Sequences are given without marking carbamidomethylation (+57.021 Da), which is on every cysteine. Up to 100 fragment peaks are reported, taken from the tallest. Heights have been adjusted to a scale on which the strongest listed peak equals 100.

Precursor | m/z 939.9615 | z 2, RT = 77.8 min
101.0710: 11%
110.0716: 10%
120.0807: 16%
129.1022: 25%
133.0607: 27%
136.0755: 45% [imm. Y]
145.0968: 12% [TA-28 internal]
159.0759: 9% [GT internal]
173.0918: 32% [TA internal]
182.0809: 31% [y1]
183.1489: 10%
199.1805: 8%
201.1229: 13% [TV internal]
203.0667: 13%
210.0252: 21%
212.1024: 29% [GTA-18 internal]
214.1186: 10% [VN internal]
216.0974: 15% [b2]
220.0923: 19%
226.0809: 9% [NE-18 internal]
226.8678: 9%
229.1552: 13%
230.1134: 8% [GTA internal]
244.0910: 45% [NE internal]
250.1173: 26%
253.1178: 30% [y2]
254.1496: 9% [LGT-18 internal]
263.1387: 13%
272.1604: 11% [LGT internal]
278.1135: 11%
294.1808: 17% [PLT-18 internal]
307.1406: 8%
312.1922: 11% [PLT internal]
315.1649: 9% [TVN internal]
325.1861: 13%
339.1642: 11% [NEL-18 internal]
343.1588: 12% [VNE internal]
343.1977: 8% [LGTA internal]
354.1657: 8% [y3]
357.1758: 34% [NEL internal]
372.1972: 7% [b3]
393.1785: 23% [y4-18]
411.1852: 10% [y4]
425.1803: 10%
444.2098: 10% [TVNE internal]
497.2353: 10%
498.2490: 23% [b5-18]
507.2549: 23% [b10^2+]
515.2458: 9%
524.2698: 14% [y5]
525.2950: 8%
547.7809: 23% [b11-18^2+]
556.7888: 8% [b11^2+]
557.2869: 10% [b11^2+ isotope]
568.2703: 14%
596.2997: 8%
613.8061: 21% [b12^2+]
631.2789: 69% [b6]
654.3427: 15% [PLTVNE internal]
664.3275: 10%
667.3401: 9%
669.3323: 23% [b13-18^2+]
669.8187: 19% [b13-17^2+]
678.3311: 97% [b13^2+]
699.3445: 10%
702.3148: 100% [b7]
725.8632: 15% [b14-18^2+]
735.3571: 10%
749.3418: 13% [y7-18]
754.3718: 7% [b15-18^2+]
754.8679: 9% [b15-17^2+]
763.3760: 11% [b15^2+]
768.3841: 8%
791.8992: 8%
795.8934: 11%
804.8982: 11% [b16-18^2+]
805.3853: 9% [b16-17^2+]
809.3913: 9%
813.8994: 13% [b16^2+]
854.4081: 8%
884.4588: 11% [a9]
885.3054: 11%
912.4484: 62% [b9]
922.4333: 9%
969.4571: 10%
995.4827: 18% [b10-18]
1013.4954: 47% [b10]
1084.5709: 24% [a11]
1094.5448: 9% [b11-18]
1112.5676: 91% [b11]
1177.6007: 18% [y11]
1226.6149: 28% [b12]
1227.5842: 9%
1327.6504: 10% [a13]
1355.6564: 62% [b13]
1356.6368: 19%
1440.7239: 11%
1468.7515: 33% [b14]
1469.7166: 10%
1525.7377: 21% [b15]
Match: TNRSGDAPLTVNELGTAY (99%)
Modified residues: none
Molecular formula: C79H127N23O30
Calculated monoisotopic mass: 1877.9119 Da
Matched intensity: 75%
Neutral mass: 1877.908 Da
Residues whose order the peaks leave open: T1-N2, S4-D6, P8-L9

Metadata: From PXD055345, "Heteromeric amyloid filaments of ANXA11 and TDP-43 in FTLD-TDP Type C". The sample analysed here came from Homo sapiens. The proteins had been digested by chymotrypsin. Instrument = Q Exactive Plus; fragmentation = HCD.